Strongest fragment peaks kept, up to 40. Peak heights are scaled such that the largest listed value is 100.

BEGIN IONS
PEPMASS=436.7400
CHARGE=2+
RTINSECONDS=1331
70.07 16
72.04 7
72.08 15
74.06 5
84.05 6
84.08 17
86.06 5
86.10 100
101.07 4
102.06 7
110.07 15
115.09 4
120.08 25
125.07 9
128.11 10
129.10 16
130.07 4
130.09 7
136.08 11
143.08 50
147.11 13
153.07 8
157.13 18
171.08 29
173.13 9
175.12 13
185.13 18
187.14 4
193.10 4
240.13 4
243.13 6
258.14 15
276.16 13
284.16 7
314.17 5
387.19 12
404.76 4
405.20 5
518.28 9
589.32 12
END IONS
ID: [Acetyl]-GALALEEK
Conf.: probable
Mods: acetylation on the N-terminus | Matched intensity: 70% | Backbone bonds with an ion: 6 of 7 | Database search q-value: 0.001 | Protein match: Myosin-9 (MYH9, P35579) | Species: Homo sapiens | Order not shown by the fragments: G1-A2
Annotated peaks: a1 (72.04), imm(E-H2O) (84.05), imm(K-NH3) (84.08), imm(L/I) (86.10), imm(E) (102.06), y1-H2O (129.10), y1-NH3 (130.09), a2 (143.08), y1 (147.11), b2-H2O (153.07), int(AL-CO) (157.13), b2 (171.08), int(AL) (185.13), int(LE) (243.13), y2-H2O (258.14), y2 (276.16), b3 (284.16), int(ALE) (314.17), y3-H2O (387.19), y3 (405.20), y4 (518.28), y5 (589.32)

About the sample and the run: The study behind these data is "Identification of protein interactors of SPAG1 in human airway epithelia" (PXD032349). The specimen is from Homo sapiens. Protease for the digest: trypsin. The peptide ions were fragmented by HCD; the mass spectrometer was Q Exactive HF.